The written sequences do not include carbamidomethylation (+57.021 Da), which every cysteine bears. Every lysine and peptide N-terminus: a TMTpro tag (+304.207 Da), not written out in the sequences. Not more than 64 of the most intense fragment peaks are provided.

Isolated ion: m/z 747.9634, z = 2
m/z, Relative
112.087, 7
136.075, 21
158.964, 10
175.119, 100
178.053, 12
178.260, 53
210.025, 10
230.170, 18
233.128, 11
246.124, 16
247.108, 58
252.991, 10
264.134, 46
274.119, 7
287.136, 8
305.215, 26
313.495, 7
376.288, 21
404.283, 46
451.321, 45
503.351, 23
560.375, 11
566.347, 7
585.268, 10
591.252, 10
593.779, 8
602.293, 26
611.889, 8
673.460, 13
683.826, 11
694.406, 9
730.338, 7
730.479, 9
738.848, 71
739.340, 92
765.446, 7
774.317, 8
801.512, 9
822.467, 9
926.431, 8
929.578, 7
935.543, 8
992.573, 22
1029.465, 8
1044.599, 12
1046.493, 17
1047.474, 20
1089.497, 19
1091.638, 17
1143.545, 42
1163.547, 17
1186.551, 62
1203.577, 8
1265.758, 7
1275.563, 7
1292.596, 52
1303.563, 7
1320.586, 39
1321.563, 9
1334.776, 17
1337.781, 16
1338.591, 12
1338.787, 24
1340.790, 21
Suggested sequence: VVGLGAQDK (very strong, 99%)
Mods: only the fixed ones; Calculated mass: 1493.9063 Da; Precursor mass error: +4.0 ppm; Explained intensity: 22%; Cleavages seen: 8 of 8; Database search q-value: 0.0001; Observed mass: 1493.912 Da; Order not fixed by the main ion series: none
Assignments: 305.215 (whole tag), 376.288 (a1+), 404.283 (b1+), 451.321 (y1+), 503.351 (b2+), 560.375 (b3+), 566.347 (y2+), 673.460 (b4+), 694.406 (y3+), 730.479 (b5+), 765.446 (y4+), 801.512 (b6+), 822.467 (y5+), 929.578 (b7+), 935.543 (y6+), 992.573 (y7+), 1044.599 (b8+), 1091.638 (y8+)

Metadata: The sample was taken from Mus musculus. Conditions of this sample: material: heart. Proteolytic enzyme: trypsin. The instrument in this experiment was Orbitrap Fusion Lumos; ions were fragmented by HCD.